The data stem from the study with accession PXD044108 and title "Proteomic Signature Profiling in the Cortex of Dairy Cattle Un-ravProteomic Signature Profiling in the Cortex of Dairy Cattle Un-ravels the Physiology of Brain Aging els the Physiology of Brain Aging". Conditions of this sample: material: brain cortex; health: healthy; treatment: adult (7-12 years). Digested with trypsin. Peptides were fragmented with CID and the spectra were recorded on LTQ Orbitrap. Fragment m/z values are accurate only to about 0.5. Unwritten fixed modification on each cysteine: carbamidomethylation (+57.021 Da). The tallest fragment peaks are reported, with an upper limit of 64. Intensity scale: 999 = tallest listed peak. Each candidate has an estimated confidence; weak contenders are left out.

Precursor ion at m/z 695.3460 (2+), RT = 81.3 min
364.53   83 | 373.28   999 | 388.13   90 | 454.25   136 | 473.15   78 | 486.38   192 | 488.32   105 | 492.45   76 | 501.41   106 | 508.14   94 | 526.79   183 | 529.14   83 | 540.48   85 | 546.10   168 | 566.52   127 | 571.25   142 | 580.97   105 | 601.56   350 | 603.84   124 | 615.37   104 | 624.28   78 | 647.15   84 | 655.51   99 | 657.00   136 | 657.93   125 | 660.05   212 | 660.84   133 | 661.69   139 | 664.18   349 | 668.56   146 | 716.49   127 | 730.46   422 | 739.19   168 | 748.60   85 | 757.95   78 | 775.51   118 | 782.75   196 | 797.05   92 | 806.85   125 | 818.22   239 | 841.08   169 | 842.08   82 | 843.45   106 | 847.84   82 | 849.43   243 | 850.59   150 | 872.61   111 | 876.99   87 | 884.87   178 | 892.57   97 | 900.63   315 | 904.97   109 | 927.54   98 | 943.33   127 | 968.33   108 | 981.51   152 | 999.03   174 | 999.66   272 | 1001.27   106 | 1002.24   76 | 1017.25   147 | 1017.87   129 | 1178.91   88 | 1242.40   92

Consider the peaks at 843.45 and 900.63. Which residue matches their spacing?
A gap of 57.18 fits glycine (G), residue mass 57.02.

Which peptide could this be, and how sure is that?
EATSTGLEDLPTR
Probability: 0.99

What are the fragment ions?
y3	373.28
b5-NH3	473.15
y4	486.38
y9-H2O++	492.45
y9++	501.41
y5	601.56
y6	730.46
y7	843.45
y8	900.63

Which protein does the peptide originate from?
Ankyrin 2 (ANK2, A0AAA9T728), residues 3261 to 3273.

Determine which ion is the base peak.
The peak at m/z 373.28 is the ion y3, which here means the last 3 residues (PTR), charge 1+.

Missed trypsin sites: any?
None present.

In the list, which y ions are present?
y3, y4, y5, y6, y7, y8 and y9.